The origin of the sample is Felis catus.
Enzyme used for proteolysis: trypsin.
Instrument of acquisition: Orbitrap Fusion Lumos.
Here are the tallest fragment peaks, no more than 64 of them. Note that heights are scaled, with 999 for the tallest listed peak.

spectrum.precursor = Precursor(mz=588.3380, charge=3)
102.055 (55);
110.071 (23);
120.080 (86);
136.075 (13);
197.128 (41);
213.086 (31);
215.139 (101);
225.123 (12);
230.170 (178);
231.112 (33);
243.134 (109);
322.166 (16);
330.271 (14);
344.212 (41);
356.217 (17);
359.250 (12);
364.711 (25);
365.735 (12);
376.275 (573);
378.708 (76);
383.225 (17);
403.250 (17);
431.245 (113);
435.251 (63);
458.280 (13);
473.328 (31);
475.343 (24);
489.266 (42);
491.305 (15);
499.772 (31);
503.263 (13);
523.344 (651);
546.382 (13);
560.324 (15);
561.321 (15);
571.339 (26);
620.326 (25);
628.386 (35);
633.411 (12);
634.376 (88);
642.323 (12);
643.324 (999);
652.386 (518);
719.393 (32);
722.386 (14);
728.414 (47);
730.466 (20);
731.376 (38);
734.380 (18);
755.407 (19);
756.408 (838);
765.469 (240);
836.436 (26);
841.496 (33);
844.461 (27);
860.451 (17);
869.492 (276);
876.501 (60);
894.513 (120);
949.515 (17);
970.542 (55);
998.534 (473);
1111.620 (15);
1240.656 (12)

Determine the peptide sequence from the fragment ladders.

The neutral mass of the precursor (m/z 588.3380, 3+) is 1761.992 Da.

We read the y series from the C-terminus, starting from water plus a proton (19.018):
y1 376.275: +357.257 = K(+229.16)
y2 523.344: +147.069 = F
y3 652.386: +129.042 = E
y4 765.469: +113.083 = L/I
y5 894.513: +129.044 = E
Last y ion to whole peptide (MH+): 868.49 = residues not identified by this step

b ions: N-terminus first, starting mass one proton (1.007):
b1 344.212: +343.205 = N with the terminal +229.16
b2 431.245: +87.033 = S
b4 643.324: +212.079 = a gap, perhaps D + P
b5 756.408: +113.084 = L/I
b6 869.492: +113.084 = L/I
b7 998.534: +129.042 = E
b8 1111.620: +113.086 = L/I
b9 1240.656: +129.036 = E
(MH+ - H2O) less the final b ion: 504.33 = a gap, perhaps F + K(+229.16)

Result: [TMT6plex]-NS[212.079]LLELEFK[TMT6plex], incomplete where a mass is shown. L stands for leucine or isoleucine, which have the same mass.

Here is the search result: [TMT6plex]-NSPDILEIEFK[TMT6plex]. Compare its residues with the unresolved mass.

212.079 = PD (calculated 212.080)
The peptide's calculated mass is 1761.992 Da.

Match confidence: 0.99
Annotated peaks: 102.06 is immonium E, 120.08 is immonium F, 213.09 is PD internal, 215.14 is LE-CO internal, 225.12 is LE-H2O internal, 230.17 is intact tag, 243.13 is LE internal, 344.21 is b(1), 356.22 is ILE internal, 359.25 is y(1)-NH3, 376.28 is y(1), 403.25 is a(2), 431.25 is b(2), 523.34 is y(2), 634.38 is y(3)-H2O, 643.32 is b(4), 652.39 is y(3), 728.41 is a(5), 756.41 is b(5), 765.47 is y(4), 841.50 is a(6), 869.49 is b(6), 876.50 is y(5)-H2O, 894.51 is y(5), 970.54 is a(7), 998.53 is b(7), 1111.62 is b(8), 1240.66 is b(9)